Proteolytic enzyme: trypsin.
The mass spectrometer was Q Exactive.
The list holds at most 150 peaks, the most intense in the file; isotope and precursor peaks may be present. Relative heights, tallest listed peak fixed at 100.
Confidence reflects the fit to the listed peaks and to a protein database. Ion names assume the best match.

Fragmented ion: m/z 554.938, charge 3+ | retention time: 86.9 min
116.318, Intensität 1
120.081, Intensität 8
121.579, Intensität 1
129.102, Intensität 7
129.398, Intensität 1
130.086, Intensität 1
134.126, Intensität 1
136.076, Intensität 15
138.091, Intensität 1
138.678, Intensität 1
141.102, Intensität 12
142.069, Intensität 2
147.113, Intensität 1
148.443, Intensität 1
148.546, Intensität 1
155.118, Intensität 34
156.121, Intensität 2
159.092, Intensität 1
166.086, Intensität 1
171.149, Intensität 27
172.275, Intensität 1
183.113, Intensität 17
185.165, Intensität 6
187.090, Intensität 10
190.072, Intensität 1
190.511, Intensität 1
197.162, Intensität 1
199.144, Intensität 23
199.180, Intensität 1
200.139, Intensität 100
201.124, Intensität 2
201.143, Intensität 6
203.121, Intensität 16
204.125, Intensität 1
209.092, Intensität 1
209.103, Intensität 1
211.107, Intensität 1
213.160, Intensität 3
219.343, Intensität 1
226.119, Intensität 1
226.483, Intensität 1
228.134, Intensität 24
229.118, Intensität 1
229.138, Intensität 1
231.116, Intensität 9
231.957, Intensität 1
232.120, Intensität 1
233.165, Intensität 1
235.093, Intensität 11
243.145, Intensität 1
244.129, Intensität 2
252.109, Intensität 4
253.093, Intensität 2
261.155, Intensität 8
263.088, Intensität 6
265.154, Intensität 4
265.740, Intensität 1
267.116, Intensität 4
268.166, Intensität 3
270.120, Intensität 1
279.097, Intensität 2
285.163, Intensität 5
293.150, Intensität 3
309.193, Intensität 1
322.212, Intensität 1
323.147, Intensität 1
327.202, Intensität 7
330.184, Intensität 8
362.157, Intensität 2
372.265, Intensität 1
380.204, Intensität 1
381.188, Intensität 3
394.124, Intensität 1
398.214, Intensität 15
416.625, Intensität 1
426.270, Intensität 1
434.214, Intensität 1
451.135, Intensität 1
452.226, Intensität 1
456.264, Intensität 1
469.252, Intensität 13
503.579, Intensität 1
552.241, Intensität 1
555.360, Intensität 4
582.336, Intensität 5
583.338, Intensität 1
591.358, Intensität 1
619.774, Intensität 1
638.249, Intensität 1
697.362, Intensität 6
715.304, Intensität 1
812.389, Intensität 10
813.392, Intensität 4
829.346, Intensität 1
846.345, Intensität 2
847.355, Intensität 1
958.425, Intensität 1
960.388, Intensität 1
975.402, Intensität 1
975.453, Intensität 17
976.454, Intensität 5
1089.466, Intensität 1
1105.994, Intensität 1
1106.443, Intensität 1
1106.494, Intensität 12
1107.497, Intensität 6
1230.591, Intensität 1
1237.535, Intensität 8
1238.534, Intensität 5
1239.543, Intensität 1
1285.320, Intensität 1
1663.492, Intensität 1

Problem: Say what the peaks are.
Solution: y1 = 147.113; y2 = 261.155; y3 = 398.214; y4 = 469.252; y5 = 582.336; y6 = 697.362; y7 = 812.389; y8 = 975.453; y9 = 1106.494; y10 = 1237.535; b2 = 228.134; b3 = 327.202; b4 = 426.270; y1-H2O = 129.102; y1-NH3 = 130.086; y2-H2O = 243.145; y2-NH3 = 244.129; y3-H2O = 380.204; y3-NH3 = 381.188; y4-NH3 = 452.226; y8-NH3 = 958.425; y9-NH3 = 1089.466; b2-NH3 = 211.107; b3-H2O = 309.193; a2 = 200.139; int. VV-CO = 171.149; int. IV-CO = 185.165; int. VV = 199.144; int. DI-CO = 201.124; int. VM-CO = 203.121; int. AH = 209.103; int. IV = 213.160; int. DI = 229.118; int. VM = 231.116; int. MM-CO = 235.093; int. HN = 252.109; int. MM = 263.088; int. YD = 279.097; int. AHN = 323.147; int. VVM = 330.184; int. VMM = 362.157; int. YDD = 394.124; imm Y = 136.076; a2+i = 201.143; int. VM-CO+i = 204.125; b2+i = 229.138; int. VM+i = 232.120; y5+i = 583.338; y7+i = 813.392; y8+i = 976.454; y9+i = 1107.497; y10+i = 1238.534; y10+2i = 1239.543

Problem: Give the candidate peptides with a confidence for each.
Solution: NIVVMMYDDIAHNK, confident

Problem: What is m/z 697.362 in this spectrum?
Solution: The annotation at m/z 697.362 is y6, which stands for the last 6 residues (DIAHNK), charge 1+.

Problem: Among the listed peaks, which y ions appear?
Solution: y1, y2, y3, y4, y5, y6, y7, y8, y9 and y10.

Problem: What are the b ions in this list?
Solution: b2, b3 and b4.